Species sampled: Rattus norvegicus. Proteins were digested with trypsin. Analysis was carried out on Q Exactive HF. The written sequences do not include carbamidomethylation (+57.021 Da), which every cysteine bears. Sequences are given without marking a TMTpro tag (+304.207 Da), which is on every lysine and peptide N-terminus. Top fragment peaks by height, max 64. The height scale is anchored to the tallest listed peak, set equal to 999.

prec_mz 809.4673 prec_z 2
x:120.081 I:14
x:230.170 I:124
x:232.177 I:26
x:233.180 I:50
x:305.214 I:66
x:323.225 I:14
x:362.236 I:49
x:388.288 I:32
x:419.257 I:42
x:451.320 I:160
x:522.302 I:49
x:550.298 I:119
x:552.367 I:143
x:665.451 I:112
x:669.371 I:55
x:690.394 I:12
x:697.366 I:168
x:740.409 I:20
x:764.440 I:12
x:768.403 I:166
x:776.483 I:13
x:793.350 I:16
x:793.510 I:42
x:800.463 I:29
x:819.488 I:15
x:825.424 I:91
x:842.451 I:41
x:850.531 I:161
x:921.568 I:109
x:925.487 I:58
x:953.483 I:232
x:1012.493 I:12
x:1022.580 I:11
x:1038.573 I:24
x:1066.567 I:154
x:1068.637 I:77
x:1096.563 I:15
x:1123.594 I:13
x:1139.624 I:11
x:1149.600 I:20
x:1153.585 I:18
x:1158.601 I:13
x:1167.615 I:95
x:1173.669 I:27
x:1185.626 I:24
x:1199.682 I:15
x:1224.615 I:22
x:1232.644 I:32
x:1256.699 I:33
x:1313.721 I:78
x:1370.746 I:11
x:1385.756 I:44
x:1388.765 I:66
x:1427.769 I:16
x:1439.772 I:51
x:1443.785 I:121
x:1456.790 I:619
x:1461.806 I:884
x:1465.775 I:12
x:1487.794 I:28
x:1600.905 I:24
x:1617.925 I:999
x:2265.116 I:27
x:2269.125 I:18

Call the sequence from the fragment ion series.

The 2+ precursor at m/z 809.4673 corresponds to a neutral mass of 1616.920 Da.

y ions, from the C-terminus, starting at water plus a proton (19.018):
y1 451.320: +432.302 = K(+304.21)
y2 552.367: +101.047 = T
y3 665.451: +113.084 = L/I
y4 793.510: +128.059 = Q
y5 850.531: +57.021 = G
y6 921.568: +71.037 = A
y7 1068.637: +147.069 = F
y8 1199.682: +131.045 = M
y9 1256.699: +57.017 = G
How far from the last y ion to MH+? 361.23 = G with the terminal +304.21

b series (read from the N-terminus; start 1.007, a proton):
b1 362.236: +361.229 = G with the terminal +304.21
b2 419.257: +57.021 = G
b3 550.298: +131.041 = M
b4 697.366: +147.068 = F
b5 768.403: +71.037 = A
b6 825.424: +57.021 = G
b7 953.483: +128.059 = Q
b8 1066.567: +113.084 = L/I
b9 1167.615: +101.048 = T
What remains between the final b ion and the whole peptide (MH+, less water)? 432.30 = K(+304.21)

The assignment is GGMFAGQLTK, and calculation gives its mass as 1616.921 Da. The mass differences alone cannot distinguish L from I.

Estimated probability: 99%
Peak identities:
120.081 immonium F
305.214 whole tag
362.236 b1
419.257 b2
451.320 y1
522.302 a3
550.298 b3
552.367 y2
665.451 y3
669.371 a4
697.366 b4
740.409 a5
768.403 b5
776.483 y4-NH3
793.510 y4
800.463 precursor-H2O^2
825.424 b6
850.531 y5
921.568 y6
925.487 a7
953.483 b7
1038.573 a8
1066.567 b8
1068.637 y7
1139.624 a9
1149.600 b9-H2O
1167.615 b9
1199.682 y8
1256.699 y9
1617.925 precursor